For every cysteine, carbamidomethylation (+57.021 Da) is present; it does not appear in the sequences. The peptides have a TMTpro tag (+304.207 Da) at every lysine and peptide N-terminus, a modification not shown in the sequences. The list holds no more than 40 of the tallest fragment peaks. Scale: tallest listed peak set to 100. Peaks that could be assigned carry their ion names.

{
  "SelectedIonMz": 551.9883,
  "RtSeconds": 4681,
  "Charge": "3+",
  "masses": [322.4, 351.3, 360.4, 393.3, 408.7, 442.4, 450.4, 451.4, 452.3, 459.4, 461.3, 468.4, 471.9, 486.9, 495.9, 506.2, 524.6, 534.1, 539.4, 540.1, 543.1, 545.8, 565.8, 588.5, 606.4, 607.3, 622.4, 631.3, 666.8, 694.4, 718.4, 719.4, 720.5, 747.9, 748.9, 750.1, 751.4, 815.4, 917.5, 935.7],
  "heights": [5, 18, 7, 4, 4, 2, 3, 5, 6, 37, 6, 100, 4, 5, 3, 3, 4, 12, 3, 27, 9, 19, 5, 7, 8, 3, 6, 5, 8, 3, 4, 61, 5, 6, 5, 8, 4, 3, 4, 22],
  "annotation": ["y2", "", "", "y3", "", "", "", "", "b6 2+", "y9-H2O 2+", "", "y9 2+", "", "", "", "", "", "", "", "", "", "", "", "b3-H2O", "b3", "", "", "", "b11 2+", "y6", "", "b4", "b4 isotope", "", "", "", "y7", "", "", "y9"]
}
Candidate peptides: {"TVTIPSGSTLAFR": "99%"}
Formula: C68[13C]7H125N17[15N]2O22
Monoisotopic mass: 1652.9422 Da
Explained intensity: 60%
From protein: Gasdermin-D (GSDMD, P57764)
Protein positions: 205-217
Organism: Homo sapiens
Neutral mass: 1652.943 Da
Residues the ladder does not order: T1-T3, P5-S6, S8-L10, F12-R13

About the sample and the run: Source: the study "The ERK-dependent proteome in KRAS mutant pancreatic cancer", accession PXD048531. The sample originates from Homo sapiens. Sample conditions: material: cultured cells; health: pancreatic ductal adenocarcinoma (KRAS mutant); extract: total peptides (global proteome); multiplexed conditions: SCH772984 1 uM vs vehicle (DMSO), 1 h and 24 h; fraction: 15. The proteins underwent trypsin digestion. Fragmentation: CID; instrument: Orbitrap Fusion Lumos. MS2 resolution: low (0.5 m/z tolerance).